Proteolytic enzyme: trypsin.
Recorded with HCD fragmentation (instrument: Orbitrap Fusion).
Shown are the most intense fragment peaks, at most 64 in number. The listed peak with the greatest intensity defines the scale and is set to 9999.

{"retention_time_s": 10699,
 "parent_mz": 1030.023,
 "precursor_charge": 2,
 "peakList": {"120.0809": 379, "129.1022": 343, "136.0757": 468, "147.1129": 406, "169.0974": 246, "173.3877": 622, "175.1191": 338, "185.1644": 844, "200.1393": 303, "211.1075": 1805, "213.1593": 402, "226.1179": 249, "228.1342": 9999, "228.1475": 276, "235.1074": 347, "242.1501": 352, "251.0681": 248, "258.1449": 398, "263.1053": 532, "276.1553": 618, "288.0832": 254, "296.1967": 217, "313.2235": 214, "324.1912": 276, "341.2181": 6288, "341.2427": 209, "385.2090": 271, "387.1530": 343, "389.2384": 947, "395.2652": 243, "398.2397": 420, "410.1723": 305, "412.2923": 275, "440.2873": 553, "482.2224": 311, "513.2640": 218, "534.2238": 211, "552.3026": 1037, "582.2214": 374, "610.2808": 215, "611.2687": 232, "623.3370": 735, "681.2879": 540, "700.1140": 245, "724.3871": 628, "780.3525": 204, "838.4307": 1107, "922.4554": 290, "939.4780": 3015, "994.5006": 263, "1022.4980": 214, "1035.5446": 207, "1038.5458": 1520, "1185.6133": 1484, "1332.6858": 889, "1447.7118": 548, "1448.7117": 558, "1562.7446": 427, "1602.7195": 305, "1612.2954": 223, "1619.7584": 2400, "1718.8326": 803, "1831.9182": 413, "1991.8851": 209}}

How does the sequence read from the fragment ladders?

The precursor appears at m/z 1030.023 with charge 2+; its neutral mass is 2058.031 Da.

For the y series, read from the C-terminus and start from water plus a proton (19.018):
y1 147.1129: +128.0951 = K
y2 276.1553: +129.0424 = E
y3 389.2384: +113.0831 = L/I
y4 552.3026: +163.0642 = Y
y5 623.3370: +71.0344 = A
y6 724.3871: +101.0501 = T
y7 838.4307: +114.0436 = N
y8 939.4780: +101.0473 = T
y9 1038.5458: +99.0678 = V
y10 1185.6133: +147.0675 = F
y11 1332.6858: +147.0725 = F
y12 1447.7118: +115.0260 = D
y13 1562.7446: +115.0328 = D
y14 1619.7584: +57.0138 = G
y15 1718.8326: +99.0742 = V
y16 1831.9182: +113.0856 = L/I
Final y -> MH+: 227.12 = a gap (could be A + R, or L/I + N, or Q + V, in either order)

b series from the N-terminal end, starting value H+ (1.007):
b2 228.1342: +227.1269 = a gap (could be A + R, or L/I + N, or Q + V, in either order)
b3 341.2181: +113.0839 = L/I
b4 440.2873: +99.0692 = V

Combined: <gap 227.1269>LVGDDFFVTNTAYLEK. These steps give only the mass of each gap. L stands for leucine or isoleucine, which have the same mass.

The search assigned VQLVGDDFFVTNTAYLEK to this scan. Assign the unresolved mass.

227.1269 = VQ (calculated 227.127)
Total: 2058.031 Da calculated, 2058.031 Da from the precursor.

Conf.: 0.99
Assignments: F immonium 120.0809, y1-H2O 129.1022, Y immonium 136.0757, y1 147.1129, LV-CO internal 185.1644, a2 200.1393, b2-NH3 211.1075, LV internal 213.1593, b2 228.1342, AY internal 235.1074, QL internal 242.1501, y2-H2O 258.1449, y2 276.1553, GDD internal 288.0832, a3 313.2235, b3-NH3 324.1912, b3 341.2181, LVGD internal 385.2090, VGDD internal 387.1530, y3 389.2384, QLVG internal 398.2397, DFF internal 410.1723, a4 412.2923, b4 440.2873, y4 552.3026, y5 623.3370, y6 724.3871, y7 838.4307, y8-NH3 922.4554, y8 939.4780, y9 1038.5458, y10 1185.6133, y11 1332.6858, y12 1447.7118, y12 13C 1448.7117, y13 1562.7446, y14-NH3 1602.7195, y14 1619.7584, y15 1718.8326, y16 1831.9182